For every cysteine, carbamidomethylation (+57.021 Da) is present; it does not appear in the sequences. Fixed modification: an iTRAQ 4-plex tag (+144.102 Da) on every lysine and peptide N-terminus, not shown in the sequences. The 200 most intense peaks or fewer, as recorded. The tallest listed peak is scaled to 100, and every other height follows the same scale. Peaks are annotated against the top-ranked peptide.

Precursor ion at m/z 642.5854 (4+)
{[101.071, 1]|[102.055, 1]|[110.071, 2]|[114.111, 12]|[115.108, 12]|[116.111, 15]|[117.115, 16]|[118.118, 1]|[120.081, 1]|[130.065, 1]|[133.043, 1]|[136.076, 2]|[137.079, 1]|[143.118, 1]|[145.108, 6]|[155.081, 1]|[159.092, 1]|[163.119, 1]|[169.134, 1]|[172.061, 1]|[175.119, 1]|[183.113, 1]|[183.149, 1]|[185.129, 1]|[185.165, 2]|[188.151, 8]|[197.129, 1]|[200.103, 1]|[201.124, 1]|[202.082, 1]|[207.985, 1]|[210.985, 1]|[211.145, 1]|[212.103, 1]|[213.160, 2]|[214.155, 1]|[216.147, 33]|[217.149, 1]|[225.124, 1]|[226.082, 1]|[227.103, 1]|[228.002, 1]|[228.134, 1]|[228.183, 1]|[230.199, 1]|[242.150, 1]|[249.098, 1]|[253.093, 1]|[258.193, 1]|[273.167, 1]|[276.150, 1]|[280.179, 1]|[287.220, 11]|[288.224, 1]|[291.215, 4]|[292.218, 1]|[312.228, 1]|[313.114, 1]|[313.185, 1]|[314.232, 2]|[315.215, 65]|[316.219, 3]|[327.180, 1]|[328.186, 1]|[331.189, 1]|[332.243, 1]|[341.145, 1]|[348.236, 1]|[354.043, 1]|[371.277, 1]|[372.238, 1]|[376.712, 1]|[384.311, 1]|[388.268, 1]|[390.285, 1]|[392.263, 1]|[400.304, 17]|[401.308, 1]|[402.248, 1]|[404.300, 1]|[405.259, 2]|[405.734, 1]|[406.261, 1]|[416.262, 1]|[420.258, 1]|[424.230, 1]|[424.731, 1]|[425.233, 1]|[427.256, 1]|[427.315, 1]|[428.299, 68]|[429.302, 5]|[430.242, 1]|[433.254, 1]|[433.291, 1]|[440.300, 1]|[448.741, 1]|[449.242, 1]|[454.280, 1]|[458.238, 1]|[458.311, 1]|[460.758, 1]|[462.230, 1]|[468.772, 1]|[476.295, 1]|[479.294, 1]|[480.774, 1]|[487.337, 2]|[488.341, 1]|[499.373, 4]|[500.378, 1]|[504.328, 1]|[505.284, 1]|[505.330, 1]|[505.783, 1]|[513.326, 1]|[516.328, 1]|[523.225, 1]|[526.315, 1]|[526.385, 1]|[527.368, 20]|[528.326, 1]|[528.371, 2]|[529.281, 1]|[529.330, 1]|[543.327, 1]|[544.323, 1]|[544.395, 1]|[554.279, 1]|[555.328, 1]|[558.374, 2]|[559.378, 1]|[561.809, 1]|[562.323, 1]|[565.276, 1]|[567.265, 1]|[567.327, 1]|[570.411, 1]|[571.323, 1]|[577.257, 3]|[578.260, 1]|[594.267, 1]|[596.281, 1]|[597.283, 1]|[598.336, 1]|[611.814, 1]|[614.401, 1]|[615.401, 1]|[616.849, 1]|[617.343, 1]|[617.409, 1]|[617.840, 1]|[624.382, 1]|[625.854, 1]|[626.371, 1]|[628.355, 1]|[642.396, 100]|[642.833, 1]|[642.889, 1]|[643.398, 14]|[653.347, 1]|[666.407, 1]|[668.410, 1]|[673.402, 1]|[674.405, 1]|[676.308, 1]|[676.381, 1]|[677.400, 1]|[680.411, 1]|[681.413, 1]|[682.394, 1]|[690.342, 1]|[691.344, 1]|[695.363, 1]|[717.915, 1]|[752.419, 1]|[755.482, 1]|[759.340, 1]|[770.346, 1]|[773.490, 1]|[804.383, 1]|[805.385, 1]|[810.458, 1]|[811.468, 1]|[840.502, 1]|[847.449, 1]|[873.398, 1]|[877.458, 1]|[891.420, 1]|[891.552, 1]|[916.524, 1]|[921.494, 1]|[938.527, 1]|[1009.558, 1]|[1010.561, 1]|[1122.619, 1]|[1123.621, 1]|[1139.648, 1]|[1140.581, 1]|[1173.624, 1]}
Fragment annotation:
| m/z | ion |
|---|---|
| 291.215 | y1 |
| 390.285 | y2 |
| 487.337 | y3 |
| 558.374 | y4 |
| 673.402 | y5 |
| 810.458 | y6 |
| 405.734 | y6²⁺ |
| 938.527 | y7 |
| 1009.558 | y8 |
| 505.284 | y8²⁺ |
| 625.854 | y10²⁺ |
| 682.394 | y11²⁺ |
| 717.915 | y12²⁺ |
| 276.150 | b1 |
| 462.230 | b2 |
| 577.257 | b3 |
| 690.342 | b4 |
| 804.383 | b5 |
| 891.420 | b6 |
| 921.494 | y7-NH3 |
| 460.758 | y7-H2O²⁺ |
| 616.849 | y10-H2O²⁺ |
| 617.343 | y10-NH3²⁺ |
| 873.398 | b6-H2O |
| 101.071 | imm. Q |
| 110.071 | imm. H |
| 159.092 | imm. W |
| 145.108 | tag ion |
| 114.111 | reporter ion |
| 115.108 | reporter ion |
| 116.111 | reporter ion |
| 117.115 | reporter ion |
| 118.118 | reporter ion iso1 |
| 292.218 | y1 iso1 |
| 488.341 | y3 iso1 |
| 505.783 | y8²⁺ iso1 |
| 559.378 | y4 iso1 |
| 578.260 | b3 iso1 |
| 617.840 | y10-NH3²⁺ iso1 |
| 674.405 | y5 iso1 |
| 691.344 | b4 iso1 |
| 805.385 | b5 iso1 |
| 811.468 | y6 iso1 |
| 1010.561 | y8 iso1 |
Call: MWDLNSNQAIQIAQHDAPVK
Est. probability: 0.90
Not ruled out: none found
Mods: only the fixed ones
Monoisotopic mass: 2566.3206 Da
Precursor error: -3.1 ppm
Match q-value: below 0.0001
Order not shown by the fragments: N7-Q8, Q11-I12

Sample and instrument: The sample originates from Mus musculus. Enzyme used for proteolysis: trypsin. MS used: Q Exactive.